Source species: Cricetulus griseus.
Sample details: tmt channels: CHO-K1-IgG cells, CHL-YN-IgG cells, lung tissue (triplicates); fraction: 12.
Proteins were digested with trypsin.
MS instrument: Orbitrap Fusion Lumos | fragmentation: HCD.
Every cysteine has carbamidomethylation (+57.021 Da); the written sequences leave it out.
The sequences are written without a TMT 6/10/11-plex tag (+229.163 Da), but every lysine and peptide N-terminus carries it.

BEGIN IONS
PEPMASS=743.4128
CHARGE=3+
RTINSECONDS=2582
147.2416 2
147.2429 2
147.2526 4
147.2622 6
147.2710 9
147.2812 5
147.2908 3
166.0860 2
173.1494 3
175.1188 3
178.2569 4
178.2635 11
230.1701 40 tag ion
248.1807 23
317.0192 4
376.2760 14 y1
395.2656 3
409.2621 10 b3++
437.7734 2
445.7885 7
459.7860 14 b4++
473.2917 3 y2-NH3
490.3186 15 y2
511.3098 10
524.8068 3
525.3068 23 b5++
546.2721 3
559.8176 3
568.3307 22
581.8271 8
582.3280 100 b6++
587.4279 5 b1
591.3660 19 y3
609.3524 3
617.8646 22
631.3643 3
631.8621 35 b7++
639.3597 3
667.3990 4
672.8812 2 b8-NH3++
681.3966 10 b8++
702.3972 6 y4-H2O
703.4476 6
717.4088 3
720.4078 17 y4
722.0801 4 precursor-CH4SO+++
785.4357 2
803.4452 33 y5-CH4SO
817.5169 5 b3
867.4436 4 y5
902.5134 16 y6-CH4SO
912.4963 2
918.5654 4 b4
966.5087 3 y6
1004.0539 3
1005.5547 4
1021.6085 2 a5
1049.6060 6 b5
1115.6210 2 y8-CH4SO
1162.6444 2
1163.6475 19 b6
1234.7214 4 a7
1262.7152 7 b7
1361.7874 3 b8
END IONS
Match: KTETMNVVM(+15.99)ETNK
Confidence: almost certain
Close rivals: none close
Theoretical neutral mass: 2227.2161 Da | Matched intensity: 68% | Cleavages seen: 11 of 12 | Order not fixed by the main ion series: T2-E3